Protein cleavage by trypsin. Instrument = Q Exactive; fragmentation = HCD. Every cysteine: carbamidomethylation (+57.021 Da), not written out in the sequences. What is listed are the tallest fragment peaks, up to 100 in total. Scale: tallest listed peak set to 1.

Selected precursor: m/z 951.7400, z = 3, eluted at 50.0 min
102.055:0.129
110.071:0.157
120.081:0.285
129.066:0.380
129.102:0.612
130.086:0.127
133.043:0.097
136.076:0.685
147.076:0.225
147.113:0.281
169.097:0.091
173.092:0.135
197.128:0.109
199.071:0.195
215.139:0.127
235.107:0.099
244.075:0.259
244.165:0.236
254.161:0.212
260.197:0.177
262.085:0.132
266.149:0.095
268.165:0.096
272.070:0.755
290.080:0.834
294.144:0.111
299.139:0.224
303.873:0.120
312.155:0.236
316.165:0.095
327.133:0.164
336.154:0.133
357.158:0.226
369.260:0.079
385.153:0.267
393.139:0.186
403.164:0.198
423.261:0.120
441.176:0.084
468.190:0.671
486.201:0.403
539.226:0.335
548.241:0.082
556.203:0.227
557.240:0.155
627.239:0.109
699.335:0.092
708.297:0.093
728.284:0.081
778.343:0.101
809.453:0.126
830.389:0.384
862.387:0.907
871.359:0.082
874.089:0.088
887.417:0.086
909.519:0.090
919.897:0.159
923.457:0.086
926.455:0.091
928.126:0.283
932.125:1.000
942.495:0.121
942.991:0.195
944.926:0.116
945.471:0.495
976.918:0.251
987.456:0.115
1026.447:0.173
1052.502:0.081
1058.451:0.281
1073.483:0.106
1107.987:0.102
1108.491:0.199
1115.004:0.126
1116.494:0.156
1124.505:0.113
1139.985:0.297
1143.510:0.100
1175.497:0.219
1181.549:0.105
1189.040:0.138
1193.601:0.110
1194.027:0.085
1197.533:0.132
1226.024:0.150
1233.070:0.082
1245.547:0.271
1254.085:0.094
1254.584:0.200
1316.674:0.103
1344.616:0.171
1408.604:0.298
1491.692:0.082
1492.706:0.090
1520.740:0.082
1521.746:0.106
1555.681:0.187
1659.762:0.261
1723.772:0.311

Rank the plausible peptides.
ECLTAYYNDPAFYEECKM[Oxidation]EYLK 99%

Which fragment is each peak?
862.387 → y13++
290.080 → b2+
272.070 → b2-H2O+
136.076 → immonium Y
129.102 → y1-H2O+
486.201 → b4-H2O+
830.389 → y13-CH4SO++
1723.772 → y13+
1408.604 → y10+
1139.985 → y17++
120.081 → immonium F
1058.451 → y16++
147.113 → y1+
1245.547 → y9+
385.153 → b3-H2O+
1659.762 → y13-CH4SO+
976.918 → y15++
556.203 → YYND internal
299.139 → YY-CO internal
1175.497 → y18++
1108.491 → y17-CH4SO++ M+1
403.164 → b3+
1555.681 → y11+
393.139 → YND internal
260.197 → y2+
1026.447 → y16-CH4SO++
1344.616 → y10-CH4SO+
327.133 → YY internal
919.897 → y14++
1116.494 → y8+
557.240 → b5-H2O+
1226.024 → y19++
173.092 → TA internal
336.154 → TAY internal
262.085 → a2+
102.055 → a1+
130.086 → y1-NH3+
215.139 → LT internal
423.261 → y3+
944.926 → y15-CH4SO++
987.456 → y7+
197.128 → LT-H2O internal
1181.549 → y9-CH4SO+
1107.987 → y17-CH4SO++
778.343 → y11++
1143.510 → y18-CH4SO++
235.107 → AY internal
133.043 → immonium C(cam)
316.165 → PAF internal
699.335 → y5+
169.097 → PA internal
923.457 → y7-CH4SO+
1194.027 → y19-CH4SO++
441.176 → YYN internal
1052.502 → y8-CH4SO+

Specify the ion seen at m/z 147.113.
The ion at m/z 147.113 is y1+, corresponding to the last residue (K), charge 1+.